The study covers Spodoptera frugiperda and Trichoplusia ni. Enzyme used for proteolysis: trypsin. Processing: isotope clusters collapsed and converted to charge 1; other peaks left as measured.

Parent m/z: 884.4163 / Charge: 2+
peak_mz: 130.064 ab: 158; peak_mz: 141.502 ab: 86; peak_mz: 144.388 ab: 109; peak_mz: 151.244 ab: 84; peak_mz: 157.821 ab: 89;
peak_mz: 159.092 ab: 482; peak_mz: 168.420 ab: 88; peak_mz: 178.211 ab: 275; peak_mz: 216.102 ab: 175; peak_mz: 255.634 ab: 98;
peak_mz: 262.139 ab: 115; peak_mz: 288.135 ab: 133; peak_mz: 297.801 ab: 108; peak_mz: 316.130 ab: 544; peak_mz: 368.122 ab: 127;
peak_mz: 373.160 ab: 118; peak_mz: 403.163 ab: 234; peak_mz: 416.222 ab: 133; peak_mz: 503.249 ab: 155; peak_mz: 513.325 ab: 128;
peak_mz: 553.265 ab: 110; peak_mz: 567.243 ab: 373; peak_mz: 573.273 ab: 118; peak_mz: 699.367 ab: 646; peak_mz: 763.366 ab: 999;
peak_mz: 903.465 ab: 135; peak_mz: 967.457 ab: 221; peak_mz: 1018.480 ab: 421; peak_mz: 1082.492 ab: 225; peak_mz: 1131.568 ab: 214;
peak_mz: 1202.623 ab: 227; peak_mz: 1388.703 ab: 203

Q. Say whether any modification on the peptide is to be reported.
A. Yes, record oxidation on M13.

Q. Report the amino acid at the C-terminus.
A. Lysine (K).

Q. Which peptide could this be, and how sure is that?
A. WESVALDGFPVSM[Oxidation]ADK (99%)

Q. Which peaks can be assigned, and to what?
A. imm W at 159.092, y2 at 262.139, a2 at 288.135, b2 at 316.130, b3 at 403.163, y5-CH4SO at 503.249, y5 at 567.243, b5 at 573.273, y7-CH4SO at 699.367, y7 at 763.366, y9-CH4SO at 903.465, y9 at 967.457, y10-CH4SO at 1018.480, y10 at 1082.492, y11-CH4SO at 1131.568, y14-CH4SO at 1388.703